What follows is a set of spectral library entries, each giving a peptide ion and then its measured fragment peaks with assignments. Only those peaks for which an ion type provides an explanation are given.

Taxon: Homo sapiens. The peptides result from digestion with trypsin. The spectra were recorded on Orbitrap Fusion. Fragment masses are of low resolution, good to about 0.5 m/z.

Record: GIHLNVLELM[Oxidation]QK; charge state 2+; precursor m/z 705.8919
129.07;45 "y1-H2O"
147.08;43 "y1"
308.14;100 "b3"
421.26;61 "b4"
422.19;35 "y3"
535.24;73 "y4 or b5"
620.79;50 "y10++"
697.10;68 "precursor-H2O++"
777.38;56 "y6"
876.47;47 "y7"
990.61;88 "y8"
1103.48;70 "y9"
1104.44;29 "y9 iso1"
Posterior probability: 99%